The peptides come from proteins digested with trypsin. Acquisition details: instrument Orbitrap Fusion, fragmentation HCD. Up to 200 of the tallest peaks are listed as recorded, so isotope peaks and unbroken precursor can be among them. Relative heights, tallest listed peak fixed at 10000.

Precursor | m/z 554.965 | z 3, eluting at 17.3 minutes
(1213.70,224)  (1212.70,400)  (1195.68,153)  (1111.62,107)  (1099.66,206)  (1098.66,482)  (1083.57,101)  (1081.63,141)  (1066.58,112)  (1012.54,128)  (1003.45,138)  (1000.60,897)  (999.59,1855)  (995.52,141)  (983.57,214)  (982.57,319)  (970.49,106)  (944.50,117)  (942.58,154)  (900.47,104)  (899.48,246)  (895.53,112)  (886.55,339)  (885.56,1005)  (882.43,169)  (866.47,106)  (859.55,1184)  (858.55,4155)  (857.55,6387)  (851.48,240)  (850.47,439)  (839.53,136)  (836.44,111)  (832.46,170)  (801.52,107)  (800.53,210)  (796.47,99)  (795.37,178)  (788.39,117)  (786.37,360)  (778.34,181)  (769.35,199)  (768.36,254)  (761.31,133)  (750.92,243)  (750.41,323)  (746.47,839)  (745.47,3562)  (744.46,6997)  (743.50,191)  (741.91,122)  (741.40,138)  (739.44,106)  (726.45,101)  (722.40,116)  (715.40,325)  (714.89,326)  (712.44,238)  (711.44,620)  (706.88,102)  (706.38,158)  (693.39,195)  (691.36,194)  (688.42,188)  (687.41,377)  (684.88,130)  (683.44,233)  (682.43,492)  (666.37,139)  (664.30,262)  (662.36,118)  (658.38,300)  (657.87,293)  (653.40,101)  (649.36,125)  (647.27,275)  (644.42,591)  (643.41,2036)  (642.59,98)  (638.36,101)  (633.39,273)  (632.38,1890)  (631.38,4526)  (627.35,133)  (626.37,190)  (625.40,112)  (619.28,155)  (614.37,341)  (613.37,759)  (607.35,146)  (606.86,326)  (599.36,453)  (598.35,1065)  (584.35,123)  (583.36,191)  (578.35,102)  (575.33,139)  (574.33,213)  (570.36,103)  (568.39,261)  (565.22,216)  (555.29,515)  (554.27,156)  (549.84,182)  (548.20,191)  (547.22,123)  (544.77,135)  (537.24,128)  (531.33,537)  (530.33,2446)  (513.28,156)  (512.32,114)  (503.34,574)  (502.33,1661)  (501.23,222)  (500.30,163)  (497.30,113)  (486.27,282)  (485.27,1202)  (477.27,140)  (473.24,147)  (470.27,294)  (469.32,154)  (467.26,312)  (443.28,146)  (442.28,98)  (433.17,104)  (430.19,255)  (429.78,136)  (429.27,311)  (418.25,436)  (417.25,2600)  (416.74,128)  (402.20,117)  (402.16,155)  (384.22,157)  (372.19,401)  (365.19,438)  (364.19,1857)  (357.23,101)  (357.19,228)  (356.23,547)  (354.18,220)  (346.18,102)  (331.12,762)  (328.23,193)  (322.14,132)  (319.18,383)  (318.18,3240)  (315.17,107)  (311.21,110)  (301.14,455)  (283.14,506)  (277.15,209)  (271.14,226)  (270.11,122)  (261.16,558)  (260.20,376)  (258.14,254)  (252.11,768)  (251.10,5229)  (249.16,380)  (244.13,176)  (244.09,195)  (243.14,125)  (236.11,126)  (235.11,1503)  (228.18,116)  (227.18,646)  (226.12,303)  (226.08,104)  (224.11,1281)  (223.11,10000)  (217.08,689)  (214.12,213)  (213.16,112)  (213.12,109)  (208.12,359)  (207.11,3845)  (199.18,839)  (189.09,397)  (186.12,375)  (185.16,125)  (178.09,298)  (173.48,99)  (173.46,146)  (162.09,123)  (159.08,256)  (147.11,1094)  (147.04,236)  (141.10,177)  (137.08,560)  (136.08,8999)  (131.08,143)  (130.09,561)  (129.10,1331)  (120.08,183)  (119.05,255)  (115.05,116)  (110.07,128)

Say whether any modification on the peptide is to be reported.
Yes. Modification entry: a diglycine remnant of ubiquitin on K8.

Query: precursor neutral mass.
Neutral mass: 1661.873 Da; formula: (m/z − 1.00728) × 3.

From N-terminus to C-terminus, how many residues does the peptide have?
Peptide length = 14 residues.

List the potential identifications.
YASENVNK[GG]LLVGNK
ID confidence: 0.99
Other candidates: none in contention

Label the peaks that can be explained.
136.08 immonium Y, 207.11 a2, 318.18 y3, 417.25 y4, 530.33 y5, 643.41 y6, 999.59 y8, 235.11 b2, 129.10 y1-H2O, 147.11 y1, 885.56 y7, 1000.60 y8 M+1, 331.12 internal SEN, 644.42 y6 M+1, 130.09 y1-NH3, 137.08 immonium Y M+1, 261.16 y2, 531.33 y5 M+1, 1098.66 y9, 418.25 y4 M+1, 1212.70 y10, 319.18 y3 M+1, 208.12 a2 M+1, 886.55 y7 M+1, 714.89 y12^2+, 606.86 y10^2+, 715.40 y12^2+ M+1, 750.41 y13^2+, 982.57 y8-NH3, 647.27 b6-NH3, 664.30 b6, 568.39 internal K[GG]LLV, 430.19 internal SENV, 271.14 internal VGN, 1213.70 y10 M+1, 565.22 b5, 983.57 y8-NH3 M+1, 1099.66 y9 M+1, 583.36 internal NK[GG]LL, 548.20 b5-NH3, 549.84 y9^2+, 778.34 b7, 244.13 y2-NH3, 500.30 y8^2+, 706.38 y12-NH3^2+, 384.22 internal LVGN, 402.16 internal ASEN, 469.32 internal K[GG]LL, 1195.68 y10-NH3, 607.35 y10^2+ M+1, 443.28 y7^2+, 131.08 y2^2+, 1081.63 y9-NH3, 741.40 y13-H2O^2+, 1003.45 b8-NH3, 761.31 b7-NH3, 322.14 b3, 236.11 b2 M+1, 547.22 b5-H2O, 741.91 y13-H2O^2+ M+1, 433.17 b4-H2O, 706.88 y12-NH3^2+ M+1

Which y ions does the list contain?
y1, y2, y3, y4, y5, y6, y7, y8, y9, y10, y12 and y13.

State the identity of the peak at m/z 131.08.
You are looking at y2^2+ at m/z 131.08, which corresponds to the last 2 residues (NK), charge 2+.

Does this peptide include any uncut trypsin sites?
No site was missed.

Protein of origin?
Ras-related protein Rab-1A (Rab1a, P62821), residues 112 to 125 (shared; other genes: 1).